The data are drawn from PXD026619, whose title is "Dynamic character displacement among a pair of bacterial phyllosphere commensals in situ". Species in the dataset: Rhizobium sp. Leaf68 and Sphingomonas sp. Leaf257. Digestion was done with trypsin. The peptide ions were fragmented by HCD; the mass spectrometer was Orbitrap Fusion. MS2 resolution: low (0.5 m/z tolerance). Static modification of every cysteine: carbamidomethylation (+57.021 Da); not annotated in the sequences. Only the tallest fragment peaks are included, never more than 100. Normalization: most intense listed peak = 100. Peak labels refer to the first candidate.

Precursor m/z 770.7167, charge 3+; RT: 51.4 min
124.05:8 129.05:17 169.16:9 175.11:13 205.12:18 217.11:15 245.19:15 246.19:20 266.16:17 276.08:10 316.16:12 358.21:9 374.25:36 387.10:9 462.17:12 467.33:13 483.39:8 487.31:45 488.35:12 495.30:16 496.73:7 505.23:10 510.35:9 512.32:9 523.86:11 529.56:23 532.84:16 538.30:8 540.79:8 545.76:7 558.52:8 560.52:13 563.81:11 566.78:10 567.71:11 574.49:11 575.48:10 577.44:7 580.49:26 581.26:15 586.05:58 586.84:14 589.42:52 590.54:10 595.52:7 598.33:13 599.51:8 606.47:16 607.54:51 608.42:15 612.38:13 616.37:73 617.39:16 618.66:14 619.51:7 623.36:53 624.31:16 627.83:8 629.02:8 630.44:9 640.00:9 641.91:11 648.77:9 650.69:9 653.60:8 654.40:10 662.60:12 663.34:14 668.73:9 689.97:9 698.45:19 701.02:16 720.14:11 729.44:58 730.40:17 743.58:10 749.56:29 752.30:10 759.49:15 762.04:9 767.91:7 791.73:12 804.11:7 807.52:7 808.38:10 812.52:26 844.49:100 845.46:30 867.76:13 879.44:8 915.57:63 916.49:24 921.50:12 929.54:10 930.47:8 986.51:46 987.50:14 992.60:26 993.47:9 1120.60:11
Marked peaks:
175.11 → y1
246.19 → y2
374.25 → y3
487.31 → y4
616.37 → y5
729.44 → y6
844.49 → y7
915.57 → y8
986.51 → y9
752.30 → y15++
245.19 → b2
358.21 → b3
495.30 → b4
623.36 → b5
807.52 → b7
921.50 → b9
992.60 → b10
496.73 → b10++
1120.60 → b11
589.42 → b12++
698.45 → b14++
598.33 → y5-H2O
467.33 → a4
488.35 → y4 M+1
617.39 → y5 M+1
624.31 → b5 M+1
730.40 → y6 M+1
845.46 → y7 M+1
916.49 → y8 M+1
987.50 → y9 M+1
993.47 → b10 M+1
Best candidate: IMIHQPSGGAQGM(ox)AADIEIQAR
Probability: 99%
PTMs: oxidation on M13
Chemical formula: C96H160N30O32S2
Monoisotopic mass: 2309.1256 Da
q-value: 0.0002
Protein match: ATP-dependent Clp protease proteolytic subunit (clpP, A0A147JBZ9)